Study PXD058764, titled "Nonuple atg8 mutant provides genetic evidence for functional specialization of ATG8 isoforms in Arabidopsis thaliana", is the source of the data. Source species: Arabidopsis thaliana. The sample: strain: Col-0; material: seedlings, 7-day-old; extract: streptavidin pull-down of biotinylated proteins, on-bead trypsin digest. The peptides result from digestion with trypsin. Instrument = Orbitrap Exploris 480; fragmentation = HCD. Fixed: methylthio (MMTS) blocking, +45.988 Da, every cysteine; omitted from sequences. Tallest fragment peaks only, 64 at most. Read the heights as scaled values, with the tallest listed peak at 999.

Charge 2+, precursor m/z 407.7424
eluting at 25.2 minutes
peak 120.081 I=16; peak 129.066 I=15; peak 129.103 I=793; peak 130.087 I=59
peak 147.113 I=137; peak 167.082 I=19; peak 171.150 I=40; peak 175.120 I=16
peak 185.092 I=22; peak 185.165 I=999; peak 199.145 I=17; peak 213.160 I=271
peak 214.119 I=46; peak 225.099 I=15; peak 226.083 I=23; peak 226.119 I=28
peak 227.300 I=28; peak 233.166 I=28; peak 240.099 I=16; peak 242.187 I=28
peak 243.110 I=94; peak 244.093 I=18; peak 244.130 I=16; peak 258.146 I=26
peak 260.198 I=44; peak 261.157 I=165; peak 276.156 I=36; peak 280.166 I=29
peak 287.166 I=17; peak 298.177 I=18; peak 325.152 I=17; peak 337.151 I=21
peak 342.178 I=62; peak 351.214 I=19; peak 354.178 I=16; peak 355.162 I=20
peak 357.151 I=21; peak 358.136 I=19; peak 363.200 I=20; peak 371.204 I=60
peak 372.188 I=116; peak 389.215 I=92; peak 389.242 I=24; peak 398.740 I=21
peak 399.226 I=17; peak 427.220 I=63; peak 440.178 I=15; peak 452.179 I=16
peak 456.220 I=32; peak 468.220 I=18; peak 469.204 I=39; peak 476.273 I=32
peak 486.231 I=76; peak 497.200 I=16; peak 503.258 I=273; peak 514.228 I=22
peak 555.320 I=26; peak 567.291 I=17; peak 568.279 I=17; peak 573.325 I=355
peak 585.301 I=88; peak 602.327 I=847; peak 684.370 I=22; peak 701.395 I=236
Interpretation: LVVNQNK
Confidence: 99%
Bond coverage: 6 of 6
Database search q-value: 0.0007
Observed mass: 813.470 Da
Peak assignments:
ion	m/z
y1	147.113
y2	261.157
y3	389.215
y4	503.258
y5	602.327
y6	701.395
b2	213.160
y1-H2O	129.103
y1-NH3	130.087
y2-NH3	244.130
y3-H2O	371.204
y3-NH3	372.188
y4-NH3	486.231
y5-NH3	585.301
y6-NH3	684.370
a2	185.165
prec-H2O++	398.740
prec-NH3++	399.226
internal VV-CO	171.150
internal VV	199.145
internal VN	214.119
internal NQ	243.110
internal VNQ	342.178
internal NQN	357.151
internal VNQN	456.220